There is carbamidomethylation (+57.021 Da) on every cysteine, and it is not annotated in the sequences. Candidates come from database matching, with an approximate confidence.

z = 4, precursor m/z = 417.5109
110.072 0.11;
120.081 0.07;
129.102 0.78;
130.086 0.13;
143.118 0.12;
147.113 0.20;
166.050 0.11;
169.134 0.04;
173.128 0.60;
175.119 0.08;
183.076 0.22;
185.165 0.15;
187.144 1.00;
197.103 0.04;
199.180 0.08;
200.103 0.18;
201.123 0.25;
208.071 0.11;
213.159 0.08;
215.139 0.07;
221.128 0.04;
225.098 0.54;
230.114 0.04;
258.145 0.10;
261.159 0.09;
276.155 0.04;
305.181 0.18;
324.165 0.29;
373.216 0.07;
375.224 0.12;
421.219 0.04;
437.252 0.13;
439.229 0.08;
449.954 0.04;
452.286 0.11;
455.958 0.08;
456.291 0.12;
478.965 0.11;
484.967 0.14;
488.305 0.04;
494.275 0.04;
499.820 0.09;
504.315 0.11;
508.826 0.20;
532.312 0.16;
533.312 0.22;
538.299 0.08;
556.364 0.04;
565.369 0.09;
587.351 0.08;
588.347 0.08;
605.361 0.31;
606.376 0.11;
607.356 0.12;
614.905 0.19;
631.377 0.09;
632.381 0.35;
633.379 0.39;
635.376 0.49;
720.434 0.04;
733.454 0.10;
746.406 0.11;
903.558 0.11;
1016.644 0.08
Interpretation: TISHVIIGLKTAKGTK
Confidence in the match: almost certain
Modifications: none
Formula: C75H135N21O21
Monoisotopic mass: 1666.0141 Da
Precursor error: +0.2 ppm
Explained intensity: 47%
Cleavages seen: 11 of 15
Source protein: RuvB-like 1 (RUVBL1, Q9Y265)
Organism: Homo sapiens
Measured neutral mass: 1666.014 Da
Fragment matches: a2 = 187.144, y1-H2O = 129.102, y6 = 605.361, int(SHV) = 324.165, y1 = 147.113, y10 2+ = 508.826, y12 2+ = 614.905, y3 = 305.181, y14 3+ = 484.967, int(ISHV) = 437.252, y1-NH3 = 130.086, y13 3+ M+1 = 456.291, y9 = 903.558, y9 2+ = 452.286, imm H = 110.072, y5 = 504.315, y7 = 733.454, y10-H2O 2+ = 499.820, y11 2+ = 565.369, b4 = 439.229, b5 = 538.299, y6-H2O = 587.351, y13 3+ = 455.958, y10 = 1016.644, b2 = 215.139, b4-H2O = 421.219, y11-H2O 2+ = 556.364

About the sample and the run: The sample was obtained from Homo sapiens. Proteolysis was carried out with trypsin. The technique used to fragment the peptides was HCD.